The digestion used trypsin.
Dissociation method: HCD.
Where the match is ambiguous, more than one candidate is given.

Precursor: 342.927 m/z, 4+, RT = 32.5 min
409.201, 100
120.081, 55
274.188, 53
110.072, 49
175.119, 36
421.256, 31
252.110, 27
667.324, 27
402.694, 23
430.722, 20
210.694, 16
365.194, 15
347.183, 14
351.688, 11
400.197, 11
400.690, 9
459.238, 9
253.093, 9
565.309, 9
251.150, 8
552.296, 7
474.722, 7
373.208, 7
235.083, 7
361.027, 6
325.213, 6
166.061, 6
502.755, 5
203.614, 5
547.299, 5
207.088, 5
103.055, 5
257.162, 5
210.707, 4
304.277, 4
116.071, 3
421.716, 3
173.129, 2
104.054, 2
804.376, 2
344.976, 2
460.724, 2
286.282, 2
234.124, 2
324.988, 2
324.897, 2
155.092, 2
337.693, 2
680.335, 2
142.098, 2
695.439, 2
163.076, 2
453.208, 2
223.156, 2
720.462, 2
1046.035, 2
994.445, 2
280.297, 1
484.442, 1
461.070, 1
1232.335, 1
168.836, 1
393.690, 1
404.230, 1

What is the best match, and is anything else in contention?
#1 HNLSLHDMFVR: 99%

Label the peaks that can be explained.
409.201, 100 [b7^2]
120.081, 55 [Imm-F]
274.188, 53 [y2]
110.072, 49 [Imm-H]
175.119, 36 [y1]
421.256, 31 [y3]
252.110, 27 [b2]
667.324, 27 [y5]
402.694, 23 [y6^2]
430.722, 20 [?]
210.694, 16 [?]
365.194, 15 [b3]
347.183, 14 [b3-18]
351.688, 11 [b6^2]
400.197, 11 [b7-18^2]
400.690, 9 [b7-17^2]
459.238, 9 [y7^2]
253.093, 9 [int HD]
565.309, 9 [b5]
251.150, 8 [int LH]
552.296, 7 [y4]
474.722, 7 [b8^2]
373.208, 7 [?]
235.083, 7 [b2-17]
361.027, 6 [?]
325.213, 6 [?]
166.061, 6 [?]
502.755, 5 [y8^2]
203.614, 5 [?]
547.299, 5 [b5-18]
207.088, 5 [?]
103.055, 5 [?]
257.162, 5 [y2-17]
210.707, 4 [?]
304.277, 4 [?]
116.071, 3 [?]
421.716, 3 [?]
173.129, 2 [?]
104.054, 2 [Imm-M]
804.376, 2 [y6]
344.976, 2 [?]
460.724, 2 [?]
286.282, 2 [?]
234.124, 2 [?]
324.988, 2 [?]
324.897, 2 [?]
155.092, 2 [?]
337.693, 2 [?]
680.335, 2 [?]
142.098, 2 [?]
695.439, 2 [?]
163.076, 2 [?]
453.208, 2 [int SLHD]
223.156, 2 [int LH-28]
720.462, 2 [?]
1046.035, 2 [?]
994.445, 2 [?]
280.297, 1 [?]
484.442, 1 [?]
461.070, 1 [?]
1232.335, 1 [?]
168.836, 1 [?]
393.690, 1 [y6-18^2]
404.230, 1 [y3-17]

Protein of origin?
Forkhead box protein M1 (FOXM1, Q08050), residues 287 to 297.